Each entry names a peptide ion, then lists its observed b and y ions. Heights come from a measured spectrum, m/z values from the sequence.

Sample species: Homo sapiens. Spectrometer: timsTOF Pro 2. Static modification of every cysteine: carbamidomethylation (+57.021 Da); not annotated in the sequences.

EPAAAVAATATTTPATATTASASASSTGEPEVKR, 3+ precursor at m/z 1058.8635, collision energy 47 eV
440.214 100 b5+
539.282 62 b6+
610.320 89 b7+
628.378 51 y5+
681.357 48 b8+
782.404 26 b9+
814.442 45 y7+
853.441 63 b10+
875.434 51 y18++
954.489 64 b11+
1010.003 52 y21++
1060.527 88 y22++
1161.575 55 y24++
1197.093 51 y25++
1247.617 27 y26++
1247.623 11 y12+
1283.136 48 y27++
1318.654 58 y28++
1405.692 57 y14+

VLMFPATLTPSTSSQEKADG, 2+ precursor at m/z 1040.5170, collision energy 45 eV
344.200 100 b3+
390.198 11 y4+
491.269 43 b4+
760.406 50 b7+
873.490 78 b8+
922.411 56 y9+
974.538 31 b9+
1009.443 30 y10+
1106.496 47 y11+
1207.544 72 y12+
1259.670 47 b12+

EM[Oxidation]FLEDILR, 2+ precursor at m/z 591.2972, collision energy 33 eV
288.203 27 y2+
516.314 40 y4+
645.357 100 y5+
758.441 59 y6+
905.509 89 y7+

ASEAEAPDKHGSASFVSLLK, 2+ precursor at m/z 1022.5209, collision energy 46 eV
460.313 77 y4+
559.236 92 b6+
559.381 100 y5+
706.450 79 y6+
1036.469 8 b10+

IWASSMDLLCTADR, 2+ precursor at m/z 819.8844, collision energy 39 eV
300.171 74 b2+
361.183 67 y3+
371.208 32 b3+
458.240 76 b4+
462.231 74 y4+
622.261 50 y5+
676.312 74 b6+
735.345 50 y6+
791.339 43 b7+
848.429 58 y7+
904.423 5 b8+
963.456 43 y8+
1017.507 55 b9+
1094.497 100 y9+
1177.538 49 b10+
1181.529 47 y10+
1268.561 65 y11+
1339.598 44 y12+
1349.623 34 b12+

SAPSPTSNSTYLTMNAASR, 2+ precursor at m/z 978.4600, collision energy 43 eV
333.188 97 y3+
343.161 100 b4+
518.268 72 y5+
628.294 56 b7+
649.309 56 y6+
742.337 79 b8+
750.356 23 y7+
863.440 95 y8+
1214.583 47 y11+

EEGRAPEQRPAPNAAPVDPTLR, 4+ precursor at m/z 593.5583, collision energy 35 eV
288.203 58 y2+
389.251 100 y3+
399.229 89 y7++
486.303 53 y4+
601.330 93 y5+
611.302 53 b11++
611.333 56 y12++
700.399 75 y6+
716.850 91 b13++
752.369 88 b14++
769.348 42 b7+
787.887 64 b15++
797.452 48 y7+
868.489 46 y8+
943.461 50 b18++

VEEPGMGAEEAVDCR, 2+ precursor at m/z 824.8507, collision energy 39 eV
229.118 33 b2+
335.150 44 y2+
358.161 74 b3+
450.177 100 y3+
455.214 43 b4+
512.235 24 b5+
549.245 76 y4+
620.282 63 y5+
643.276 48 b6+
700.297 46 b7+
749.325 54 y6+
771.334 65 b8+
878.367 22 y7+
900.377 50 b9+
949.404 30 y8+
1006.426 81 y9+
1137.466 13 y10+
1194.488 44 y11+
1199.525 22 b12+
1291.541 42 y12+
1420.583 19 y13+